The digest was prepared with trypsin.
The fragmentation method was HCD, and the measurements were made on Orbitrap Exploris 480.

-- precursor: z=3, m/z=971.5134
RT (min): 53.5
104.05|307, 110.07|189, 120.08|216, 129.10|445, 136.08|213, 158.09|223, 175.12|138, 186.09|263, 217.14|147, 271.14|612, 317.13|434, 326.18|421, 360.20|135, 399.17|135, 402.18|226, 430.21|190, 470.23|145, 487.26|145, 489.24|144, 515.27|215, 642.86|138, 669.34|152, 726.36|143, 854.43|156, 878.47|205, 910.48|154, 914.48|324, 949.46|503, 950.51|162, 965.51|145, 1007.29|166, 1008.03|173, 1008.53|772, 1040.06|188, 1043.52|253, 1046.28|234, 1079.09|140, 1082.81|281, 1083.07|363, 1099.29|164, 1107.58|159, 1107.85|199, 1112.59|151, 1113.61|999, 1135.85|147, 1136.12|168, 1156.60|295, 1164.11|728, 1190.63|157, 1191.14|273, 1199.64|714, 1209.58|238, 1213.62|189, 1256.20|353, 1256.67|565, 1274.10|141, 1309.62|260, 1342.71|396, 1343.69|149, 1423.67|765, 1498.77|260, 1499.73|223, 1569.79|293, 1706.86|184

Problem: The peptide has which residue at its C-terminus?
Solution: The residue is arginine (R).

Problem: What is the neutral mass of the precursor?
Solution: Using (m/z − 1.00728) × 3, the mass is 2911.518 Da.

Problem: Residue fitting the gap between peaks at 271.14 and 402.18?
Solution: The residue mass of methionine (M) is 131.04, which matches the gap of 131.04.

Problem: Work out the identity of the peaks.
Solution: {"175.12": "y1", "360.20": "y4", "489.24": "y5", "878.47": "y8", "1112.59": "y10", "1213.62": "y11", "1498.77": "y14", "1569.79": "y15", "1706.86": "y16", "910.48": "y17++", "1008.53": "y19++", "1113.61": "y21++", "1164.11": "y22++", "1199.64": "y23++", "1256.20": "y24++", "271.14": "b3", "402.18": "b4", "515.27": "b5", "158.09": "y1-NH3", "1190.63": "y23-H2O++", "1191.14": "y23-NH3++", "669.34": "b7-H2O", "129.10": "a2", "965.51": "precursor-H2O+++", "186.09": "internal-AGG", "430.21": "internal-NMLA", "104.05": "immonium M", "110.07": "immonium H", "136.08": "immonium Y"}

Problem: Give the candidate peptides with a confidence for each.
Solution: VGNMLATPLPVLHAGVETYAYLLEAGGR
ID confidence: 0.99
Other possibilities: none close

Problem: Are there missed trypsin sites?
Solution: None.

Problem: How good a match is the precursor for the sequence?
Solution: The computed m/z is 971.5161; the error is therefore -2.8 ppm.

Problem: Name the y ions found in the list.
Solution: y1, y4, y5, y8, y10, y11, y14, y15, y16, y17, y19, y21, y22, y23 and y24.

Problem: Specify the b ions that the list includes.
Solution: b3, b4 and b5.